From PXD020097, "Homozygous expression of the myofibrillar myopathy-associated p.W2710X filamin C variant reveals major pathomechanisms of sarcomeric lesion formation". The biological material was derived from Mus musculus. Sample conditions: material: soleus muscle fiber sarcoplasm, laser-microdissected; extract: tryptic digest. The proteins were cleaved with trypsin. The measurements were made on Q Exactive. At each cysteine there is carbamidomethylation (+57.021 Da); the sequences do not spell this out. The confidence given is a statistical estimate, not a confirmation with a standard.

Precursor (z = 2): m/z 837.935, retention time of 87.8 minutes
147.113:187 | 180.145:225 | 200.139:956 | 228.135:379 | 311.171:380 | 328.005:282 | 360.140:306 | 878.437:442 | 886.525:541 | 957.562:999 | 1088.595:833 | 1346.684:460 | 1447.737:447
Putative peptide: NLTEEMAGLDEIIVK [0.90]
Mods: none
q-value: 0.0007
Protein match: Myosin-7 (Myh7, Q91Z83)
Residues: 977-991
Protein's organism: Mus musculus
Residues the ladder does not order: N1-L2, G8-V14
Peak assignments: y1 147.113, a2 200.139, b2 228.135, b3-H2O 311.171, TEE internal 360.140, y8 886.525, y9 957.562, y10 1088.595, y12 1346.684, y13 1447.737